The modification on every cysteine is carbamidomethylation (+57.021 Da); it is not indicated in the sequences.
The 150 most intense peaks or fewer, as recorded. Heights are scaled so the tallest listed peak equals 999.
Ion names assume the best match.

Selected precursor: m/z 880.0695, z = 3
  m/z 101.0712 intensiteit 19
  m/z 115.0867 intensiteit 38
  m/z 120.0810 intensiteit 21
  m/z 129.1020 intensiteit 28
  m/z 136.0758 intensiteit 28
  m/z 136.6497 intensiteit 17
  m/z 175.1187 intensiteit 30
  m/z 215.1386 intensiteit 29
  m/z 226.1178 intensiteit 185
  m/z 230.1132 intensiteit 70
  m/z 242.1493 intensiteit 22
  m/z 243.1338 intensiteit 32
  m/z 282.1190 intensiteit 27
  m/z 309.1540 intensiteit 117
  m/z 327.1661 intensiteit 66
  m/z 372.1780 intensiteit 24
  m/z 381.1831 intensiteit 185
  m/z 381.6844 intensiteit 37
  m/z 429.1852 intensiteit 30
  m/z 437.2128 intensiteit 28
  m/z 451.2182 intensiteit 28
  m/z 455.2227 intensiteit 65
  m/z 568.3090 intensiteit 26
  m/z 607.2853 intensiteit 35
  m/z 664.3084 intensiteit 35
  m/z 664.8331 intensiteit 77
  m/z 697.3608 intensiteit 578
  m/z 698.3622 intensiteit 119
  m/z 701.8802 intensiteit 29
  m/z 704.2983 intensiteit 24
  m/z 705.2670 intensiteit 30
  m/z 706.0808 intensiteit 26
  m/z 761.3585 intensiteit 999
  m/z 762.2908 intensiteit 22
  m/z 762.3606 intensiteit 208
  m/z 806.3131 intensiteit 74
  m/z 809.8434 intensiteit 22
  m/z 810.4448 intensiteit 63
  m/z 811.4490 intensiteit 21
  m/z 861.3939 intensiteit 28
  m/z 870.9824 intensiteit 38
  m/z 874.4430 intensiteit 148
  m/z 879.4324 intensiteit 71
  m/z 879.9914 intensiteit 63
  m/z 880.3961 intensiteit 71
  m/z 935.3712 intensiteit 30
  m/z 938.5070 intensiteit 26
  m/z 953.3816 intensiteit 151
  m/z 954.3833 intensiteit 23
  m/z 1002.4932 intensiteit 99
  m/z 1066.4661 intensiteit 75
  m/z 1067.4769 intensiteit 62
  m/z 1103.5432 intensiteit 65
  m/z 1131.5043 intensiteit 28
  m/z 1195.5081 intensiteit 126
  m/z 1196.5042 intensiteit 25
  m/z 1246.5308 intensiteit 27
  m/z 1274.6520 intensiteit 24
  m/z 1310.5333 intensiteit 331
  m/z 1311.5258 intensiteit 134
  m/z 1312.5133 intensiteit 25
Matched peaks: y1 +R 175.1187 | y5 607.2853 | y6 +G 664.3084 | y7 +P 761.3585 | y7²⁺ 381.1831 | y8 +L 874.4430 | y9 +Q 1002.4932 | y10 +T 1103.5432 | y12²⁺ +PQ 664.8331 | b3 +SGH 282.1190 | b4 +F 429.1852 | b6 +M[Oxidation]E 705.2670 | b7 +T 806.3131 | b8 +F 953.3816 | b9 +I 1066.4661 | b10 +E 1195.5081 | b11 +D 1310.5333 | b12²⁺ +P 704.2983 | y7-CH4SO 697.3608 | y7-H2O²⁺ 372.1780 | y8-CH4SO 810.4448 | y9-CH4SO 938.5070 | b8-H2O 935.3712 | b10-CH4SO 1131.5043 | b11-CH4SO 1246.5308 | b14-H2O²⁺ 809.8434 | int(IE-CO) 215.1386 | int(PQ) 226.1178 | int(QT) 230.1132 | int(QL) 242.1493 | int(IE) 243.1338 | int(PQT-H2O) 309.1540 | int(PQT) 327.1661 | int(PQTQ) 455.2227 | int(PQTQL) 568.3090 | Imm-Q 101.0712 | Imm-F 120.0810 | y7²⁺ M+1 381.6844 | y7-CH4SO M+1 698.3622 | y7 M+1 762.3606 | y8-CH4SO M+1 811.4490 | b8 M+1 954.3833 | b9 M+1 1067.4769 | b10 M+1 1196.5042 | b11 M+1 1311.5258
Proposed peptide: SGHFM[Oxidation]ETFIEDPQTQLPGTSM[Oxidation]PR
Certainty: 99%
Other possibilities: none
Mods: oxidation on M5 and oxidation on M21
Calculated mass: 2637.1839 Da
Bonds covered: 16 of 22
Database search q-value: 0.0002

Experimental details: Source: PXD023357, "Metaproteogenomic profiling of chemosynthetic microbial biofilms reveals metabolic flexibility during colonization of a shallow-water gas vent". Sample conditions: organism: microbial mat metagenome (Epsilon- and Gammaproteobacteria); material: filamentous microbial biofilm; setting: shallow-water marine gas vent, about 3 m depth; extract: total protein, Laemmli buffer and urea, in-gel trypsin digest; method: label-free nanoLC-MS/MS, C18, Q Exactive HF, data-dependent acquisition. Enzymatic digestion was performed using trypsin.